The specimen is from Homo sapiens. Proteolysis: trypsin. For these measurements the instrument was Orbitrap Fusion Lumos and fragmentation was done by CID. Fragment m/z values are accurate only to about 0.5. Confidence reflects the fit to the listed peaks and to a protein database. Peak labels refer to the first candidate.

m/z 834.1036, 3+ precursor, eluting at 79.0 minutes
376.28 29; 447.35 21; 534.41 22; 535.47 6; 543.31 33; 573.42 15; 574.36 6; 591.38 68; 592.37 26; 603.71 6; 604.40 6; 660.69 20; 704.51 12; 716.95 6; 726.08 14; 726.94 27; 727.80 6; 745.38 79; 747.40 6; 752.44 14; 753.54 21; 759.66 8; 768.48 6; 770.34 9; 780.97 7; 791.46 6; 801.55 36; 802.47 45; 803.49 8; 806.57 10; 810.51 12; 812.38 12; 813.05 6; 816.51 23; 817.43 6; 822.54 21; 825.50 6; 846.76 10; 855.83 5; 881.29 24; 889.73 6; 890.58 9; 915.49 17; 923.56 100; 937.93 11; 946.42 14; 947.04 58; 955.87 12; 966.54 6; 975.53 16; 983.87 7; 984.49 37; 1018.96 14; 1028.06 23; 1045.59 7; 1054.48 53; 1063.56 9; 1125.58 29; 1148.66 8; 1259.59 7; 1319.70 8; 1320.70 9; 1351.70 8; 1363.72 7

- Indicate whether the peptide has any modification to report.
  The answer is yes: a TMT 6/10/11-plex tag on the N-terminus, oxidation on M9 and a TMT 6/10/11-plex tag on K21.

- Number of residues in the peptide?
  It has 21 residues.

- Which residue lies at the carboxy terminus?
  K (lysine).

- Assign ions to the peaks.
  376.28 → y1 +K[+229.1629]
447.35 → y2 +A
534.41 → y3 +S
591.38 → y4 +G
704.51 → y5 +L
791.46 → y6 +S
1351.70 → y12
801.55 → b6
1319.70 → b11
660.69 → b11 2+
768.48 → b13 2+ +SE
812.38 → b14 2+ +S
955.87 → b17 2+ +SSL
573.42 → y4-H2O
535.47 → y3 isotope
592.37 → y4 isotope

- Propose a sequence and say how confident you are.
  [+229.1629]-ALSNSVSNM[+15.9949]GLSESSSLGSAK[+229.1629] (0.99)

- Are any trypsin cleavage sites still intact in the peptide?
  Zero missed sites.